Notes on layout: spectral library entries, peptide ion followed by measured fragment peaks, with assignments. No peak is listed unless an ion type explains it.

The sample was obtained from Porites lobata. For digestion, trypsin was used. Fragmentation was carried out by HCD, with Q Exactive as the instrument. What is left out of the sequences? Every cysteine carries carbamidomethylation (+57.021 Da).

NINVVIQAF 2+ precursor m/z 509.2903
(86.097;1.00)[Imm-L/I] (120.081;0.77)[Imm-F] (166.086;0.54)[y1] (72.081;0.37)[Imm-V] (200.139;0.22)[a2] (237.123;0.17)[y2]
(101.071;0.15)[Imm-Q] (441.245;0.14)[b4] (84.045;0.14)[Imm-Q-NH3] (228.134;0.13)[b2] (185.165;0.13)[internal-VI-CO] (313.187;0.11)[internal-NVV]
(540.314;0.10)[b5] (242.150;0.09)[internal-IQ] (213.160;0.09)[internal-VI] (342.177;0.09)[b3] (214.119;0.08)[internal-NV] (327.202;0.05)[internal-INV]
(87.056;0.04)[a1] (347.171;0.04)[y3-H2O] (653.395;0.04)[b6] (186.124;0.03)[internal-NV-CO] (200.103;0.03)[internal-QA] (211.107;0.03)[b2-NH3]
(341.218;0.02)[internal-VIQ] (523.286;0.02)[b5-NH3] (636.371;0.02)[b6-NH3]
Confidence in the match: 99%

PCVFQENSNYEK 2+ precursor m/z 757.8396
(258.090;1.00)[b2] (136.076;0.47)[Imm-Y] (357.159;0.43)[b3] (1158.507;0.37)[y9] (230.096;0.32)[a2] (147.113;0.30)[y1]
(129.102;0.25)[y1-H2O] (1257.574;0.22)[y10] (883.380;0.19)[y7] (120.081;0.19)[Imm-F] (130.086;0.14)[y1-NH3] (258.144;0.12)[y2-H2O]
(276.156;0.12)[y2] (504.225;0.10)[b4] (754.335;0.10)[y6] (640.301;0.08)[y5] (1417.606;0.07)[y11] (476.235;0.06)[a4]
(632.292;0.06)[b5] (133.043;0.06)[Imm-C(cam)]
Confidence in the match: 90%

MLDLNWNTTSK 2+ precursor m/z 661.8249
(217.137;1.00)[a2] (104.053;0.39)[Imm-M] (1078.515;0.35)[y9] (360.159;0.34)[b3] (245.132;0.24)[b2] (850.404;0.21)[y7]
(736.362;0.15)[y6] (963.489;0.13)[y8] (550.283;0.11)[y5] (147.113;0.10)[y1] (436.240;0.10)[y4] (201.123;0.09)[internal-LD-CO]
(229.118;0.09)[internal-LD] (234.145;0.07)[y2] (335.192;0.07)[y3] (1191.597;0.06)[y10] (129.102;0.06)[y1-H2O] (130.086;0.06)[y1-NH3]
(159.092;0.05)[Imm-W] (343.161;0.05)[internal-DLN] (216.098;0.04)[internal-NT] (833.377;0.04)[y7-NH3] (1061.488;0.03)[y9-NH3] (301.130;0.03)[internal-NW]
(445.249;0.02)[a4] (1060.505;0.02)[y9-H2O] (587.789;0.02)[y10-NH3²⁺] (531.248;0.02)[y9-NH3²⁺] (473.244;0.02)[b4] (653.309;0.02)[p-NH3²⁺]
(228.134;0.02)[internal-LN] (533.256;0.02)[y5-NH3] (532.273;0.02)[y5-H2O] (216.134;0.02)[y2-H2O]
Confidence in the match: 99%

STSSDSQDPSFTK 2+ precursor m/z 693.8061
(579.313;1.00)[y5] (161.092;0.48)[a2] (189.087;0.46)[b2] (171.076;0.42)[b2-H2O] (258.108;0.35)[b3-H2O] (909.428;0.35)[y8]
(147.113;0.33)[y1] (129.102;0.31)[y1-H2O] (1111.490;0.29)[y10] (1198.522;0.28)[y11] (1024.459;0.25)[y9] (248.160;0.21)[y2]
(272.087;0.18)[internal-SSD-H2O] (130.086;0.15)[y1-NH3] (290.097;0.10)[internal-SSD] (175.071;0.10)[internal-SS] (147.076;0.10)[internal-SS-CO] (345.140;0.09)[b4-H2O]
(822.396;0.08)[y7] (120.081;0.08)[Imm-F] (101.071;0.07)[Imm-Q] (244.092;0.07)[internal-QD] (460.167;0.07)[b5-H2O] (395.229;0.07)[y3]
(213.087;0.07)[internal-DP] (157.061;0.06)[internal-SS-H2O] (203.066;0.06)[internal-SD] (561.304;0.06)[y5-H2O] (216.098;0.06)[internal-SQ] (331.124;0.05)[internal-DSQ]
(547.248;0.04)[y10-H2O²⁺] (805.365;0.04)[y7-NH3] (185.092;0.04)[internal-PS] (478.179;0.03)[b5] (1180.502;0.03)[y11-H2O]
Confidence in the match: 99%

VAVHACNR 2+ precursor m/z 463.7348
(329.148;1.00)[y5²⁺] (72.081;0.59)[Imm-V] (110.072;0.59)[Imm-H] (520.229;0.43)[y4] (171.113;0.40)[b2] (657.288;0.30)[y5]
(143.118;0.25)[a2] (414.199;0.24)[y7²⁺] (378.682;0.23)[y6²⁺] (175.119;0.16)[y1] (449.192;0.13)[y3] (756.356;0.08)[y6]
(308.172;0.04)[internal-AVH] (407.240;0.04)[b4] (379.245;0.04)[a4] (112.087;0.04)[Imm-R-NH3] (87.056;0.03)[Imm-N] (289.162;0.03)[y2]
(158.093;0.03)[y1-NH3]
Confidence in the match: 99%

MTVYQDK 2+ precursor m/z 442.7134
(104.053;1.00)[Imm-M] (205.100;0.42)[a2] (136.076;0.34)[Imm-Y] (553.261;0.24)[y4] (652.330;0.23)[y5] (147.113;0.23)[y1]
(72.081;0.22)[Imm-V] (129.102;0.22)[y1-H2O] (233.095;0.20)[b2] (215.085;0.19)[b2-H2O] (753.377;0.13)[y6] (84.045;0.12)[Imm-Q-NH3]
(84.081;0.11)[Imm-K-NH3] (101.071;0.11)[Imm-Q] (262.139;0.11)[y2] (173.128;0.10)[internal-TV-CO] (130.086;0.08)[y1-NH3] (390.198;0.08)[y3]
(201.123;0.08)[internal-TV] (373.171;0.08)[y3-NH3] (292.129;0.07)[internal-YQ] (372.188;0.06)[y3-H2O] (88.040;0.06)[Imm-D] (314.153;0.05)[b3-H2O]
(407.156;0.05)[internal-YQD] (183.113;0.04)[internal-TV-H2O] (244.092;0.04)[internal-QD] (74.061;0.04)[Imm-T] (735.364;0.02)[y6-H2O] (101.108;0.01)[Imm-K]
Confidence in the match: 99%